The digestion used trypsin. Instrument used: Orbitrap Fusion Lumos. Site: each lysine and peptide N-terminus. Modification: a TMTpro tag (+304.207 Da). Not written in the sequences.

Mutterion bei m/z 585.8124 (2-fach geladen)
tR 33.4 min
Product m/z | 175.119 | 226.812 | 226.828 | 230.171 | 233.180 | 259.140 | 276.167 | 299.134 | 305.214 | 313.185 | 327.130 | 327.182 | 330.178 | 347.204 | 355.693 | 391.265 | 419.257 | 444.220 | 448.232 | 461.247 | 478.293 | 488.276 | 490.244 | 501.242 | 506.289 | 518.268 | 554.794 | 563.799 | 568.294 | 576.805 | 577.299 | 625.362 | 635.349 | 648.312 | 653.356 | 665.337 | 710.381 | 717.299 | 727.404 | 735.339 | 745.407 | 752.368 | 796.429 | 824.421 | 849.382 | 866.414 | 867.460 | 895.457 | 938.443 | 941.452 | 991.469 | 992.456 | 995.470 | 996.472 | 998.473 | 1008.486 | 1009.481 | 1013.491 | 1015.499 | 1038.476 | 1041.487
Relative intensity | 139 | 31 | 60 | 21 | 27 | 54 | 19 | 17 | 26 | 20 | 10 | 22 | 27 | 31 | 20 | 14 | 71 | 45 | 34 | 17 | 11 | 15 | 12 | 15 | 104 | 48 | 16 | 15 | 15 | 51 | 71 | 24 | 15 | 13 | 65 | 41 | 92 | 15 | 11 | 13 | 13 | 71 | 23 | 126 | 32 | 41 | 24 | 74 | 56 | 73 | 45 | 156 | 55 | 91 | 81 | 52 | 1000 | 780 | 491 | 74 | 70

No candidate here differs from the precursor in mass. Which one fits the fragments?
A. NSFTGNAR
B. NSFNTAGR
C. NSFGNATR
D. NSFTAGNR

NSFGNATR, choice C. A count of matched b and y ions gives 7 for A, 7 for B, 13 for C and 7 for D.

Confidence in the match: 99%
Peak labels: 175.119 [y1], 259.140 [y2-NH3], 276.167 [y2], 305.214 [whole tag], 330.178 [y3-NH3], 347.204 [y3], 391.265 [a1], 419.257 [b1], 444.220 [y4-NH3], 461.247 [y4], 478.293 [a2], 488.276 [b2-H2O], 501.242 [y5-NH3], 506.289 [b2], 518.268 [y5], 576.805 [prec-H2O++], 577.299 [prec-NH3++], 625.362 [a3], 635.349 [b3-H2O], 648.312 [y6-NH3], 653.356 [b3], 665.337 [y6], 710.381 [b4], 735.339 [y7-NH3], 752.368 [y7], 796.429 [a5], 824.421 [b5], 867.460 [a6], 895.457 [b6]